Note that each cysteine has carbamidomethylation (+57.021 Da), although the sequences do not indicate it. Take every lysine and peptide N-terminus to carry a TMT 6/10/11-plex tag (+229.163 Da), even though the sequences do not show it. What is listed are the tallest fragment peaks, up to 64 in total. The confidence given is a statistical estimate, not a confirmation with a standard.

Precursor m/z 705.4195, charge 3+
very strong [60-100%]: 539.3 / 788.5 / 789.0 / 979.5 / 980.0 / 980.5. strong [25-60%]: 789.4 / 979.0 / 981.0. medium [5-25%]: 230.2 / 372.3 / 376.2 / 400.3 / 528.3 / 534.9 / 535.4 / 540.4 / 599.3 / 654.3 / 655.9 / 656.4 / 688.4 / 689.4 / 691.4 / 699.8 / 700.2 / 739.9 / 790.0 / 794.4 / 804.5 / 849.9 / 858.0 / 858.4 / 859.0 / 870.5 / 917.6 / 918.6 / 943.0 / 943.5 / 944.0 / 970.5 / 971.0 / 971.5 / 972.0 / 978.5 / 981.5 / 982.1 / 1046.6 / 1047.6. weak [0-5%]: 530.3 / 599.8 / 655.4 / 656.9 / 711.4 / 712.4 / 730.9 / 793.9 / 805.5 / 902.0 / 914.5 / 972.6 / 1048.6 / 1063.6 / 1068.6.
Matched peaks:
  372.3 a_2+
  376.2 y_1+
  400.3 b_2+
  528.3 b_3+
  534.9 y_5++
  539.3 y_2+
  540.4 y_2+ isotope
  599.3 y_6++
  654.3 y_3+
  655.9 y_7++
  691.4 b_4+
  699.8 precursor-H2O+++
  711.4 y_4+
  712.4 y_8++
  730.9 b_9++
  788.5 b_10++
  804.5 b_5+
  805.5 b_5+ isotope
  858.0 y_10++
  914.5 y_11++
  917.6 b_6+
  918.6 b_6+ isotope
  1046.6 b_7+
  1068.6 y_5+
Assignment: GLQYLLEKGDYK
Confidence: 0.99
Modified residues: only the fixed ones | Elemental formula: C90[13C]12H163N18[15N]3O26 | Theoretical neutral mass: 2113.2392 Da | Error: -1.2 ppm | Explained intensity: 30% | Stretches of unproven order: none

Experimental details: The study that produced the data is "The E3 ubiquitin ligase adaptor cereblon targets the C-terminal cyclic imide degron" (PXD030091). The study's record names Homo sapiens and Bos taurus. Recorded for this sample: material: eye lens; extract: tryptic peptides, high-pH reversed-phase fraction; fraction: 4. Digestion of the proteins employed trypsin. The instrument in this experiment was Orbitrap Fusion Lumos; ions were fragmented by CID. Fragment m/z values are accurate only to about 0.5.